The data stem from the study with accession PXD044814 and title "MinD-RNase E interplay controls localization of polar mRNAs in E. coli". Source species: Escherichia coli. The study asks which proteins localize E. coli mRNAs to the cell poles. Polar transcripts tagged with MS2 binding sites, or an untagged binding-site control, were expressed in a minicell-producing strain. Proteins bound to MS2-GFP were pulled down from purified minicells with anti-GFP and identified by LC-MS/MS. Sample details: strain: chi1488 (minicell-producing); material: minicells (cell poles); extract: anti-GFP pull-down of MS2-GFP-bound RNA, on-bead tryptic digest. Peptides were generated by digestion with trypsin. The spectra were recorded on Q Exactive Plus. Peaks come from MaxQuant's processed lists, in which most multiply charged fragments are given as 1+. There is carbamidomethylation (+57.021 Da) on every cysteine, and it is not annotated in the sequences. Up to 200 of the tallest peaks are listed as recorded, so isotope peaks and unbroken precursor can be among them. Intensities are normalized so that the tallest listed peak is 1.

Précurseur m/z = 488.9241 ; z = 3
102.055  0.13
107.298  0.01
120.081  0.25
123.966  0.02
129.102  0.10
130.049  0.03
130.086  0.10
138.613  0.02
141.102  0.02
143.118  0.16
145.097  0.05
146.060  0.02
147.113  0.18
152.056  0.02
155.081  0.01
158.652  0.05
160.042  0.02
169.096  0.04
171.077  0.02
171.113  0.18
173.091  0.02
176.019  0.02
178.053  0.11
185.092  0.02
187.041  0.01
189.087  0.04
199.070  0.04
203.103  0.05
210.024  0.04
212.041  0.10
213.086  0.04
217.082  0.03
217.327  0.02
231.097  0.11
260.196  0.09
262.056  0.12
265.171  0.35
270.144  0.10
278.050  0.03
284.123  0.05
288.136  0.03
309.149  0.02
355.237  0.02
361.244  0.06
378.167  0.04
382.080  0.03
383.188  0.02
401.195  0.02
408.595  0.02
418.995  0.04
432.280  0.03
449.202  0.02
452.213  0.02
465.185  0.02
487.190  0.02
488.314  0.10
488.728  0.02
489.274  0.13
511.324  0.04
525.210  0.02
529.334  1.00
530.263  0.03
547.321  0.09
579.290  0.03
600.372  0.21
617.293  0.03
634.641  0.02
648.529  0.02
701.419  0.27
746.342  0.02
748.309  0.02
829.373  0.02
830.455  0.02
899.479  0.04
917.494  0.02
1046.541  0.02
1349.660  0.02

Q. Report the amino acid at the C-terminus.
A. Lysine [K].

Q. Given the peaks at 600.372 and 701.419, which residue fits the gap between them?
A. The gap equals 101.047 and corresponds to threonine (T), which has a residue mass of 101.048.

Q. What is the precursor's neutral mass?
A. Computed: 1463.750 Da. Method: (m/z − 1.00728) × 3.

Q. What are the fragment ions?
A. y(1) +K (147.113); y(2) +L (260.196); y(3) +T (361.244); y(4) +A (432.280); y(5) +P (529.334); y(5)^2 (265.171); y(6) +A (600.372); y(7) +T (701.419); y(8) +E (830.455); y(9) +S (917.494); b(2) +VA (171.113); y(1)-H2O (129.102); y(1)-NH3 (130.086); y(5)-H2O (511.324); y(9)-H2O (899.479); b(4)-H2O (383.188); b(5)-H2O (530.263); b(6)-H2O (617.293); b(7)-H2O (746.342); a(2) (143.118); int(AP-CO) (141.102); int(AT-CO) (145.097); int(AT-H2O) (155.081); int(AP) (169.096); int(AT) (173.091); int(SE-CO) (189.087); int(SE-H2O) (199.070); int(TE-CO) (203.103); int(TE-H2O) (213.086); int(SE) (217.082); int(TE) (231.097); int(TAP) (270.144); int(TEF) (378.167); int(ATEF) (449.202); immonium E (102.055); immonium F (120.081)

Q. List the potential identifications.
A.
  VATEFSETAPATLK, probability 99%

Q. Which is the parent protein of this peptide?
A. Phosphoglycerate kinase (pgk, Q8XD03), residues 259 to 272.

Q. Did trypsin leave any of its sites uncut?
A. There are none.

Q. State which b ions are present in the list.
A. b2.